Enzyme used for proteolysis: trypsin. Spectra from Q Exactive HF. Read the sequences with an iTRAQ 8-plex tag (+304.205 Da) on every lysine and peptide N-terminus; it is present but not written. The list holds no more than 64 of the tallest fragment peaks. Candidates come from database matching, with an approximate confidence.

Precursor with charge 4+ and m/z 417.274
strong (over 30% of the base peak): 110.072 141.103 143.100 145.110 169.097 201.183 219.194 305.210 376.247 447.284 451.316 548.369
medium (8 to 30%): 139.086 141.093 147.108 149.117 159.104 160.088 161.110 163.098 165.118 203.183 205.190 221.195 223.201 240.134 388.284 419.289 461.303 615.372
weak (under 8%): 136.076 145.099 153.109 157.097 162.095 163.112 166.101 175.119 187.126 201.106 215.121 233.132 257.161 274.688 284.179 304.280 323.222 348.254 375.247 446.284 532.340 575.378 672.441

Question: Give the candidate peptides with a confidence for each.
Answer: AAPAAKPK (99%)

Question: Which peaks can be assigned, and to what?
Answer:
b1	376.247
b2	447.284
y2	548.369
tag ion	305.210
y1	451.316
b4	615.372
internal APA	240.134
a2	419.289
internal AAK	575.378
a1	348.254
y2^2	274.688

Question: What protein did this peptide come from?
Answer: H1.0 linker histone (A0A3Q1GJE4), residues 105 to 112.

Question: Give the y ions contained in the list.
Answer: y1 and y2.

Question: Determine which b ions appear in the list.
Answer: b1, b2 and b4.